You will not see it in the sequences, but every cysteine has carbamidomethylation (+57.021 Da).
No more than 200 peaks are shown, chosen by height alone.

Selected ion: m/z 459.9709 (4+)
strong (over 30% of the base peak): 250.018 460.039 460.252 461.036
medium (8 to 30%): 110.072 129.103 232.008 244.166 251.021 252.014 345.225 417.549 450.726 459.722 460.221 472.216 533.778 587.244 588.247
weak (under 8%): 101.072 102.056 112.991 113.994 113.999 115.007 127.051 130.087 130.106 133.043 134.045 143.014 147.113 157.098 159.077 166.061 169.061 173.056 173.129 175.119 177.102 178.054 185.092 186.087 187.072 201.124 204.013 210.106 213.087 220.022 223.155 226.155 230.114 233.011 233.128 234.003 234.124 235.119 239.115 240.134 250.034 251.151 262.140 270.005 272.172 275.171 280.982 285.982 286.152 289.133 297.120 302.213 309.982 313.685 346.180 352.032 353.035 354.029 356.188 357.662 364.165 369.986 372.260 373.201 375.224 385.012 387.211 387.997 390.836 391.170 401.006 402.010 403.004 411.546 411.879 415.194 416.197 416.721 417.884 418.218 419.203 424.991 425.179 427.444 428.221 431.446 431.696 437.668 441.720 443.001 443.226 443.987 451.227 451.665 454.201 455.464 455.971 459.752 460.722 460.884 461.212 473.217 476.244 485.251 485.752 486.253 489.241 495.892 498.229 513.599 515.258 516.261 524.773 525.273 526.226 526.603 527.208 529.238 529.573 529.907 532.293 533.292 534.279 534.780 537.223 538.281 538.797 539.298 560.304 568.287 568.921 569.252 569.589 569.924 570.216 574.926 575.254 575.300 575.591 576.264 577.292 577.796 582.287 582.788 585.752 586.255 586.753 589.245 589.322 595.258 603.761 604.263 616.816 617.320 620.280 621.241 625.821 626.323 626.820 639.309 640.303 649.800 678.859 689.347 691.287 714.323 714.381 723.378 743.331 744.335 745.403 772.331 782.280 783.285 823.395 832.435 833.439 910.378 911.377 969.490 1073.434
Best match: REEGDPSPHSGGVCKPK (very strong, 99%)
Mods: only the fixed ones
Molecular formula: C75H121N25O27S
Bond coverage: 14 of 16
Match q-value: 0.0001
Taxon: Homo sapiens
Precursor neutral mass: 1835.854 Da
Residues whose order the peaks leave open: R1-E2
Fragment ions:
ion	m/z
b_5+	587.24
y_1-H2O+	129.10
b_4+	472.22
y_10++	533.78
b_5+ isotope	588.25
y_12+++	417.55
y_2+	244.17
H immonium	110.07
y_10++ isotope	534.28
y_12+++ isotope	417.88
y_9++	485.25
y_12++	625.82
y_8+	832.44
b_3+	415.19
y_4+	532.29
y_11++	577.29
y_1+	147.11
E immonium	102.06
y_9++ isotope	485.75
y_7+	745.40
b_4-H2O+	454.20
y_9-H2O++	476.24
y_2-H2O+	226.16
y_12+++ 2nd isotope	418.22
y_11++ isotope	577.80
b_2+	286.15
b_12++	603.76
y_1-NH3+	130.09
y_12++ isotope	626.32
b_4+ isotope	473.22
y_10-H2O++ isotope	525.27
y_10-H2O++	524.77
b_12++ isotope	604.26
y_12++ 2nd isotope	626.82
y_8+ isotope	833.44
y_9++ 2nd isotope	486.25
internal PSPH	419.20
b_5-NH3+	570.22
b_5+ 2nd isotope	589.25
y_10+++	356.19
y_11-H2O++	568.29
b_3+ isotope	416.20
y_4+ isotope	533.29
y_8++	416.72
y_12-H2O++ isotope	617.32
y_10++ 2nd isotope	534.78
y_3+	372.26
C(cam) immonium	133.04
y_12-H2O++	616.82
y_9+	969.49
y_7++	373.20
y_1-H2O+ isotope	130.11

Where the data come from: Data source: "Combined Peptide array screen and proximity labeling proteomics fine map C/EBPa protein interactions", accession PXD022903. Species: Homo sapiens. The proteins had been digested by trypsin. Fragment ions were generated by HCD.